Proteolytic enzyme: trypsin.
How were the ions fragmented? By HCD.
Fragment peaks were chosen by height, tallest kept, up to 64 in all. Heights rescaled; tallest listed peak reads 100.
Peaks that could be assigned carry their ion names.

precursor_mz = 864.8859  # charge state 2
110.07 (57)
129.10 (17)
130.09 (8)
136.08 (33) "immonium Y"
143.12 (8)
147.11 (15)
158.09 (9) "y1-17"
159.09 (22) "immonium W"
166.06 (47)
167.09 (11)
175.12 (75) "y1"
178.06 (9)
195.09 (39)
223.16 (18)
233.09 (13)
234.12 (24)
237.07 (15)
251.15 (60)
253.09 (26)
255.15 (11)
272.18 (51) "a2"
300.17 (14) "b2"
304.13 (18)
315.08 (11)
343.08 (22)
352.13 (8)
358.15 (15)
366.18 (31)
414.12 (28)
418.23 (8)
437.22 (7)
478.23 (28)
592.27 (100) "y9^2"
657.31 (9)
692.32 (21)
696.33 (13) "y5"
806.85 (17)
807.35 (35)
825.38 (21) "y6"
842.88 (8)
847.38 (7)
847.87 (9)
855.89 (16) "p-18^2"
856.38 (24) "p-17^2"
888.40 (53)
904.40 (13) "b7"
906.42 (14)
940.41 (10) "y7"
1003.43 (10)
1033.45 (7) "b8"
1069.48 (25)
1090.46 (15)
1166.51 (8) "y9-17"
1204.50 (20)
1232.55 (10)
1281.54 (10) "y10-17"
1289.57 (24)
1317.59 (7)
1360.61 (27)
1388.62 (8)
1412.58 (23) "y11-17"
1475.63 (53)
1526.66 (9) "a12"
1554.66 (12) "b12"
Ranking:
  WIMDSRDEYTQER - confident, 99%
Modified residues: none
Chemical formula: C73H109N21O26S
Monoisotopic mass: 1727.7573 Da
Share of listed intensity explained: 34%
Bond coverage: 6 of 12
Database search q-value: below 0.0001
Order not fixed by the main ion series: W1-I2, M3-D4, S5-R6, Y9-E12
Likely interfering peptide: IHDAGYYVDVDTSDR [z=2] - b2 251.15, b3 366.18, b4 437.22, y4 478.23, b6 657.31, y6 692.32, y7 807.35, y8 906.42, y9 1069.48, y10 1232.55, y11 1289.57, y12 1360.61, y13 1475.63